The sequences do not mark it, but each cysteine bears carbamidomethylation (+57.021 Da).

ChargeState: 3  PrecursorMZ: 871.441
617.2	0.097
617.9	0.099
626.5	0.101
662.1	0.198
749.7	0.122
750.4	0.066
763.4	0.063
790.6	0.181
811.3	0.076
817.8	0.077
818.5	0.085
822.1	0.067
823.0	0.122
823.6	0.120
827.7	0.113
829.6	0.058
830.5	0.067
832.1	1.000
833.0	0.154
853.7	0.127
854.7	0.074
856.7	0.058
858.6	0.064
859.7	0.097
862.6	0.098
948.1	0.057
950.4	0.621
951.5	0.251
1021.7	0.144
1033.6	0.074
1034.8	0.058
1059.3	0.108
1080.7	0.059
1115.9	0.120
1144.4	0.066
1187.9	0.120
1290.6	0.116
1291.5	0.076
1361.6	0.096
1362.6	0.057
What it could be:
1. TAVAEVFPHVTVAPGWPEEVLGSGY [strong, 90%]
Chemical formula: C122H178N28O36
Calculated mass: 2611.2959 Da
Bond coverage: 9 of 24
Source protein: Protein FAM151A (FAM151A, Q8WW52)
Protein positions: 465-489
Species: Homo sapiens
Fragment matches: 950.4 (y9), 1290.6 (y12), 1361.6 (y13), 948.1 (y18(2+)), 1021.7 (y19(2+)), 626.5 (b12(2+)), 662.1 (b13(2+)), 832.1 (b16(2+)), 1059.3 (b20(2+)), 1115.9 (b21(2+)), 1144.4 (b22(2+)), 1187.9 (b23(2+)), 822.1 (y16-18(2+)), 1033.6 (b10-18), 617.2 (b12-18(2+)), 823.0 (b16-18(2+)), 951.5 (y9 isotope), 1034.8 (b10-18 isotope), 1291.5 (y12 isotope), 1362.6 (y13 isotope)

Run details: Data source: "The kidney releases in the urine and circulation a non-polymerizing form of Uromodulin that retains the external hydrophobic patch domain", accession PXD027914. Origin (species): Homo sapiens. The sample: method: Orbitrap Fusion Lumos, chymotrypsin digest, CID. Protease for the digest: chymotrypsin. Which fragmentation method? CID. Fragment masses are of low resolution, good to about 0.5 m/z.